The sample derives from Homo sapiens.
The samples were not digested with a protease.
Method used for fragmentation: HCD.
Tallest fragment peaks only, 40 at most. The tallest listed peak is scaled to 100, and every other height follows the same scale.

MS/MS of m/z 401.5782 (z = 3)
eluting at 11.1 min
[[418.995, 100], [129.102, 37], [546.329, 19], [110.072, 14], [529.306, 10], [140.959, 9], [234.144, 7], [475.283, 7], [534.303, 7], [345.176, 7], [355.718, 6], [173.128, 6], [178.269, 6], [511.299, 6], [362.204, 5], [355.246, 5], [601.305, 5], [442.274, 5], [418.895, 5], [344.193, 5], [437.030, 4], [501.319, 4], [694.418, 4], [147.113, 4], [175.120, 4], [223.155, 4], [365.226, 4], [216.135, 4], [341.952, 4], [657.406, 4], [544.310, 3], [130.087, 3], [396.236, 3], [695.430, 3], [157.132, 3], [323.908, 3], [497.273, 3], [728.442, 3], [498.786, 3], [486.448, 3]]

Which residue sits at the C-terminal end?
Lysine, symbol K.

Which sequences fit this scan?
#1 RVVSSKAIQSK (almost certain)

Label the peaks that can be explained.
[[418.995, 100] ?, [129.102, 37] y1-H2O, [546.329, 19] y5, [110.072, 14] ?, [529.306, 10] b5, [140.959, 9] ?, [234.144, 7] y2, [475.283, 7] y4, [534.303, 7] ?, [345.176, 7] y3-NH3, [355.718, 6] b7-H2O^2, [173.128, 6] ?, [178.269, 6] ?, [511.299, 6] b5-H2O, [362.204, 5] y3, [355.246, 5] b3, [601.305, 5] ?, [442.274, 5] b4, [418.895, 5] ?, [344.193, 5] y3-H2O, [437.030, 4] ?, [501.319, 4] ?, [694.418, 4] ?, [147.113, 4] y1, [175.120, 4] ?, [223.155, 4] ?, [365.226, 4] ?, [216.135, 4] y2-H2O, [341.952, 4] ?, [657.406, 4] b6, [544.310, 3] ?, [130.087, 3] y1-NH3, [396.236, 3] ?, [695.430, 3] ?, [157.132, 3] ?, [323.908, 3] ?, [497.273, 3] ?, [728.442, 3] b7, [498.786, 3] ?, [486.448, 3] ?]

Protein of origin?
Probable E3 ubiquitin-protein ligase HERC1 (HERC1, Q15751), residues 1913 to 1923.

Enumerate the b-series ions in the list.
b3, b4, b5, b6 and b7.

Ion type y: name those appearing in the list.
y1, y2, y3, y4 and y5.